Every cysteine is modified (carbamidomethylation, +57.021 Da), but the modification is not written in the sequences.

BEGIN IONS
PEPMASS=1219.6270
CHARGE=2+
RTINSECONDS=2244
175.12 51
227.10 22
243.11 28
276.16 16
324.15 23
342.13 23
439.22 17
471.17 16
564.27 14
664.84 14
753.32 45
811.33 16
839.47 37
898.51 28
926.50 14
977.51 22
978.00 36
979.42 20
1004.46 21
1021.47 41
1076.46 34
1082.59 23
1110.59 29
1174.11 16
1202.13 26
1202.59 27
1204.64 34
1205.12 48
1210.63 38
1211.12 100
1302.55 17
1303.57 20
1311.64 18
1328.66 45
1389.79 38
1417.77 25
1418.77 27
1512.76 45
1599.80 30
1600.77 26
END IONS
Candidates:
1. GQGLEVVRSPSPPLPLSCSNSTR - probable
Elemental formula: C102H172N32O35S
Theoretical neutral mass: 2437.2384 Da
Residues whose order the peaks leave open: G1-G3, L4-E5, V6-R8, P10-S11, P12-L14, P15-L16, S17-C18, S19-S21
Matched peaks:
* 175.12 = y1+
* 243.11 = b3+
* 276.16 = y2+
* 564.27 = y5+
* 664.84 = y12++
* 811.33 = y7+
* 839.47 = b8+
* 898.51 = a9+
* 926.50 = b9+
* 977.51 = y18++
* 978.00 = y18++ isotope
* 1004.46 = y9-NH3+
* 1021.47 = y9+
* 1082.59 = a11+
* 1110.59 = b11+
* 1210.63 = prec-H2O++
* 1211.12 = prec-NH3++
* 1311.64 = y12-NH3+
* 1328.66 = y12+
* 1389.79 = a14+
* 1417.77 = b14+
* 1418.77 = b14+ isotope
* 1512.76 = y14+
* 1599.80 = y15+

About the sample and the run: Experimental condition: run type: standard. Fragmented using HCD. Source: synthetic peptides.